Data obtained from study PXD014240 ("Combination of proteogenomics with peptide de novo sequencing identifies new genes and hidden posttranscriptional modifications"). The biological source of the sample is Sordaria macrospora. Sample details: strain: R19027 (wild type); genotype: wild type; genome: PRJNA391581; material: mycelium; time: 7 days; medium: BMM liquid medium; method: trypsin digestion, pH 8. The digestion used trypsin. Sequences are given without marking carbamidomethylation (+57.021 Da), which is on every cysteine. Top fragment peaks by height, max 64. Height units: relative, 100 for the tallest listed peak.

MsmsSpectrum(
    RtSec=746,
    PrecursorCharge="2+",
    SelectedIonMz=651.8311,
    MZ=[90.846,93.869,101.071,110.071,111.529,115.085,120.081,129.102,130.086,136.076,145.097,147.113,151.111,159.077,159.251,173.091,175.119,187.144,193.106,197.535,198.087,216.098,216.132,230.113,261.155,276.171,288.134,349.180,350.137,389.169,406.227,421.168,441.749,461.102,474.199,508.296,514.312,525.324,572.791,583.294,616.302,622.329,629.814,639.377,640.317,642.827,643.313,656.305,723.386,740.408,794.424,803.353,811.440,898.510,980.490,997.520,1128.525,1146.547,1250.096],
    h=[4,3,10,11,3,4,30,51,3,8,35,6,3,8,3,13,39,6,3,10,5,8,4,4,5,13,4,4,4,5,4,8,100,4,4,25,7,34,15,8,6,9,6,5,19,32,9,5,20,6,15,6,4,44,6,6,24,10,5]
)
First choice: ASFDAATNPPRR (prob. 0.99)
Modifications: none
Intensity explained: 63%
Backbone bonds with an ion: 9 of 11
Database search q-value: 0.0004
Precursor neutral mass: 1301.648 Da
Residues whose order the peaks leave open: P9-R11
Assigned peaks:
m/z 441.749: y8++
m/z 175.119: y1+
m/z 145.097: int. AT-CO
m/z 525.324: y4+
m/z 642.827: p-H2O++
m/z 120.081: immonium F
m/z 508.296: y4-NH3+
m/z 1128.525: b11+
m/z 723.386: y6-NH3+
m/z 794.424: y7-NH3+
m/z 572.791: y10++
m/z 173.091: int. AT
m/z 622.329: y5-NH3+
m/z 643.313: p-NH3++
m/z 159.077: b2+
m/z 421.168: b4+
m/z 216.098: int. TN
m/z 980.490: y9-NH3+
m/z 997.520: y9+
m/z 616.302: y11++
m/z 740.408: y6+
m/z 198.087: int. TN-H2O
m/z 639.377: y5+
m/z 811.440: y7+
m/z 288.134: b3-H2O+
m/z 474.199: b5-H2O+
m/z 406.227: y7++